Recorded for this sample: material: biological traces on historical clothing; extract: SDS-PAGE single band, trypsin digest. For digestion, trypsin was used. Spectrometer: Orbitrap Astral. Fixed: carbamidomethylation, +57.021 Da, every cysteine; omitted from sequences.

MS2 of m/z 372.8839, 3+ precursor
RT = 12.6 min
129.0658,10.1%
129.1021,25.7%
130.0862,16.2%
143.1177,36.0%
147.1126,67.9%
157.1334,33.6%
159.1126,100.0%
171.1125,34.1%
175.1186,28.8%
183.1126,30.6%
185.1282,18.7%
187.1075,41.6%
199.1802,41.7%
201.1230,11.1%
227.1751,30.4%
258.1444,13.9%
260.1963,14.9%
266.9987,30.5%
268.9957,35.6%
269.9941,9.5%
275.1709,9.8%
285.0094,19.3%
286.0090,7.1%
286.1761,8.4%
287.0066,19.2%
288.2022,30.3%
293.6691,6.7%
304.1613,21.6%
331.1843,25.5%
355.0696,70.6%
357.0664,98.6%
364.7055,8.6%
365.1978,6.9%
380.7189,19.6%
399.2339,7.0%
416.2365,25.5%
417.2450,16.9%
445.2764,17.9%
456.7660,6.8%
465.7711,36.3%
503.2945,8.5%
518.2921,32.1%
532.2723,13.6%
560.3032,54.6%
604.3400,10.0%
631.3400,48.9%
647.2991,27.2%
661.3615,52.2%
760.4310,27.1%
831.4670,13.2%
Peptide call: SVVAVGTEAKR
ID confidence: near certain, 99%
Calculated monoisotopic mass: 1115.6299 Da
Bond coverage: 7 of 10
Measured neutral mass: 1115.630 Da
Order not shown by the fragments: S1-V2, E8-K10
Peak assignments:
ion	m/z
y1	175.12
y4	503.29
y5	604.34
y6	661.36
y6++	331.18
y7	760.43
y7++	380.72
y8	831.47
y8++	416.24
y9++	465.77
b2	187.11
b3	286.18
y5-H2O++	293.67
y9-H2O++	456.77
a2	159.11
int. VGT	258.14